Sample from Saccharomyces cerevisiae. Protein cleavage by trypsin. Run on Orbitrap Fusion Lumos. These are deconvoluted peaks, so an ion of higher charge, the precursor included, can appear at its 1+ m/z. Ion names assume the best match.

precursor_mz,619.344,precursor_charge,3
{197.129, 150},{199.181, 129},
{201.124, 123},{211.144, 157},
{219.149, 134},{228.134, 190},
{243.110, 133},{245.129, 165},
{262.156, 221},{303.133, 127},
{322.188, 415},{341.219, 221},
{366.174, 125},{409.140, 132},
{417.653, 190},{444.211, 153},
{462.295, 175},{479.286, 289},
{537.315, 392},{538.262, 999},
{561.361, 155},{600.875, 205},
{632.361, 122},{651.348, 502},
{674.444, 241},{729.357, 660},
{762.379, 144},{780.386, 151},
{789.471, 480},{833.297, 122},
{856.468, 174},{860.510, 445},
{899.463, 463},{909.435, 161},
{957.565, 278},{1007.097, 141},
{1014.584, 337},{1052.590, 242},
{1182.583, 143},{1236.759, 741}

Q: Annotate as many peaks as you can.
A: 462.295: y4 | 561.361: y5 +V | 674.444: y6 +L | 789.471: y7 +D | 860.510: y8 +A | 957.565: y9 +P | 479.286: y9^2 | 1014.584: y10 +G | 211.144: b2 +LP | 729.357: b6 | 899.463: b8 +LG | 1182.583: b11 +PAD

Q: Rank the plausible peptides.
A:
- LPQFQDLGPADLVTLTK | secure

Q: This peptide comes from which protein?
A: Bud site selection protein 7 (BUD7, Q08754), residues 26 to 42.

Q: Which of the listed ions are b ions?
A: b2, b6, b8 and b11.

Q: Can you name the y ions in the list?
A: y4, y5, y6, y7, y8, y9 and y10.